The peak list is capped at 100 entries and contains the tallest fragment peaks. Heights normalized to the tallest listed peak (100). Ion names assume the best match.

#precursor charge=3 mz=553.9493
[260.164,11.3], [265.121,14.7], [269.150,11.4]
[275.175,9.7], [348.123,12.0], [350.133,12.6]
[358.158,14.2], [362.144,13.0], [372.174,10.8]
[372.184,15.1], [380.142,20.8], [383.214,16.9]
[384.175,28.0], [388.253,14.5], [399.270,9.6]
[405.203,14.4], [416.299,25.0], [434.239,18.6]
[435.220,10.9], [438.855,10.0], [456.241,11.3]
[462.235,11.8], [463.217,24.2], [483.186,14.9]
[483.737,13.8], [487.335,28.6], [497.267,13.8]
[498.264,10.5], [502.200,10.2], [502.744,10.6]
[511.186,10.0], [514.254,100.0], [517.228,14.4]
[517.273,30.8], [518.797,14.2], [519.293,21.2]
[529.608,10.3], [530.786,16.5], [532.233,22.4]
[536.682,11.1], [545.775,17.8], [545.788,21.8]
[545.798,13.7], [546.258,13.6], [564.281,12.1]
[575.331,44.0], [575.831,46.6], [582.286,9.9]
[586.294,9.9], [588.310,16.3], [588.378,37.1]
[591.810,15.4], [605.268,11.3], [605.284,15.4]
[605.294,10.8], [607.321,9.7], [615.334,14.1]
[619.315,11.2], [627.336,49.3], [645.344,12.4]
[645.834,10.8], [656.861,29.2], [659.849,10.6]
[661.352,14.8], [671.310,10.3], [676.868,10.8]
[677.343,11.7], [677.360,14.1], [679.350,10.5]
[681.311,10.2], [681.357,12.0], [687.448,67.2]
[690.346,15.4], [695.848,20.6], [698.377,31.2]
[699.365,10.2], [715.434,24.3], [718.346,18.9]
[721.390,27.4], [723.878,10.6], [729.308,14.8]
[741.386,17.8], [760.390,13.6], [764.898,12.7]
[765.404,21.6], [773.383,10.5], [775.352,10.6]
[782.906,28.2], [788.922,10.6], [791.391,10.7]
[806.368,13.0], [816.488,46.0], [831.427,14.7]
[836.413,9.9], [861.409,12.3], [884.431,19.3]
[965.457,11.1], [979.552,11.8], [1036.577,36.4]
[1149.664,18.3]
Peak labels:
* 416.299 = y(3) +LKR
* 487.335 = y(4) +A
* 588.378 = y(5) +T
* 687.448 = y(6) +V
* 816.488 = y(7) +E
* 979.552 = y(8) +Y
* 1036.577 = y(9) +G
* 518.797 = y(9)(2+)
* 1149.664 = y(10) +L
* 575.331 = y(10)(2+)
* 656.861 = y(11)(2+) +Y
* 721.390 = y(12)(2+) +E
* 764.898 = y(13)(2+) +S
* 348.123 = b(3) +MSE
* 511.186 = b(4) +Y
* 399.270 = y(3)-NH3
* 350.133 = internal-GYE
* 380.142 = internal-SEY
* 463.217 = internal-EYLG
* 575.831 = y(10)(2+) 13C
* 765.404 = y(13)(2+) 13C
Proposed peptides: {"MSEYLGYEVTALKR": 0.99}
PTMs: none; Molecular formula: C74H118N18O23S; Theoretical neutral mass: 1658.8338 Da; Error: -4.6 ppm; Bonds covered: 11 of 13; Measured neutral mass: 1658.826 Da

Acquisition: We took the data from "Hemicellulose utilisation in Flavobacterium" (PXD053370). Biological source: Flavobacterium sp. F52. Digestion was done with trypsin. The instrument in this experiment was Orbitrap Fusion.